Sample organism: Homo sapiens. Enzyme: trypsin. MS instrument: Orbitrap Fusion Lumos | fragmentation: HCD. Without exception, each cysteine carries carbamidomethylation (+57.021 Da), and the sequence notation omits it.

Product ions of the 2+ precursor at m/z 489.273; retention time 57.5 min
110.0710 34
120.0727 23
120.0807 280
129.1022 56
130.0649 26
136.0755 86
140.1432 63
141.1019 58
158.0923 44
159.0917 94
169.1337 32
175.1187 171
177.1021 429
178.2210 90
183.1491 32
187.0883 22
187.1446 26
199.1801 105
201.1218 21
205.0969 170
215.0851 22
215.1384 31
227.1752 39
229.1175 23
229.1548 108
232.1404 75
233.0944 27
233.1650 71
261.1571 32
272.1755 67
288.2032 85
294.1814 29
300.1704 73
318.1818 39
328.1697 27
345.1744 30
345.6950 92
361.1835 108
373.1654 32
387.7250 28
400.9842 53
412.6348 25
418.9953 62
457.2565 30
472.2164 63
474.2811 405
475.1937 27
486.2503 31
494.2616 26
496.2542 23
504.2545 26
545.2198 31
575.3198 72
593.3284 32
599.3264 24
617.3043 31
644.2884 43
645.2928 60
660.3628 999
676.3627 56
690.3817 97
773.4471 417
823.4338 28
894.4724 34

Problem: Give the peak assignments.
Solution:
m/z 120.0807: imm. F
m/z 158.0923: y(1)-NH3
m/z 159.0917: imm. W
m/z 175.1187: y(1)
m/z 177.1021: a(2)
m/z 187.0883: b(2)-H2O
m/z 205.0969: b(2)
m/z 288.2032: y(2)
m/z 300.1704: b(3)-H2O
m/z 318.1818: b(3)
m/z 373.1654: internal WW
m/z 457.2565: y(3)-NH3
m/z 474.2811: y(3)
m/z 486.2503: b(4)-H2O
m/z 504.2545: b(4)
m/z 660.3628: y(4)
m/z 773.4471: y(5)

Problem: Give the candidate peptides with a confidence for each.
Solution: GFIWWLR (98%)

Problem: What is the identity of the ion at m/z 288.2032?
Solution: That peak, m/z 288.2032, is y(2): the last 2 residues (LR), charge 1+.

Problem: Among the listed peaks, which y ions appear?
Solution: y1, y2, y3, y4 and y5.

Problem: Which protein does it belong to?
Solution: Mechanosensitive cation channel TMEM63B (TMEM63B, Q5T3F8), residues 427 to 433.